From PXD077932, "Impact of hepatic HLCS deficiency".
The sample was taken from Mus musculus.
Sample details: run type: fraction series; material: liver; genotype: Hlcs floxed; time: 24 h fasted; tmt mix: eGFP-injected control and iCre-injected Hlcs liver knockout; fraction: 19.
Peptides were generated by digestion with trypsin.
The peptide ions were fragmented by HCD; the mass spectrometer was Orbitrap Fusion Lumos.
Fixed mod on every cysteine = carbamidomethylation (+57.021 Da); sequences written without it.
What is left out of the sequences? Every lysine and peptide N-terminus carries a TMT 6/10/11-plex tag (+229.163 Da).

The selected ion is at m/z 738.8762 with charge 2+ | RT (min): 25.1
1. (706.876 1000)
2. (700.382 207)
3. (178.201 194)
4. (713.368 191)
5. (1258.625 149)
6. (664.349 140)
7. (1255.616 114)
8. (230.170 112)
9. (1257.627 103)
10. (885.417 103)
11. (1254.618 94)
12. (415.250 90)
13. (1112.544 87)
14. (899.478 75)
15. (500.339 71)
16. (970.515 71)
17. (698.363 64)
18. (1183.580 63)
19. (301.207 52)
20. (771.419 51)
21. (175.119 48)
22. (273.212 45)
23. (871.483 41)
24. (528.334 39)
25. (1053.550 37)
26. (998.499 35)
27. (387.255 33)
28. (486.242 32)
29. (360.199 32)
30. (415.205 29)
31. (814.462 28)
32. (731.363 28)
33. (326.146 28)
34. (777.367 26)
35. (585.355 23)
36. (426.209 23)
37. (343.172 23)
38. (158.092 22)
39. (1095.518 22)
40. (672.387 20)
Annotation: 175.119: y1 +R, 360.199: y3 +GQ, 777.367: y7, 301.207: b1 +A, 415.250: b2 +N, 528.334: b3 +I, 585.355: b4 +G, 700.382: b5 +D, 771.419: b6 +A, 899.478: b7 +Q, 970.515: b8 +A, 158.092: y1-NH3, 343.172: y3-NH3, 713.368: y7-CH4SO, 885.417: y9-CH4SO, 998.499: y10-CH4SO, 1112.544: y11-CH4SO, 1053.550: b9-CH4SO, 273.212: a1, 387.255: a2, 500.339: a3, 672.387: a5, 871.483: a7, 706.876: precursor-CH4SO++, 230.170: cleaved tag
Putative IDs:
1. ANIGDAQAM(ox)GQR	confident, 99%
Calculated mass: 1475.7354 Da; Mass error: +1.7 ppm; Backbone bonds with an ion: 10 of 11; From protein: Alanine aminotransferase 1 (Gpt, Q8QZR5); Protein positions: 66-77; Protein's organism: Mus musculus; Order not fixed by the main ion series: G10-Q11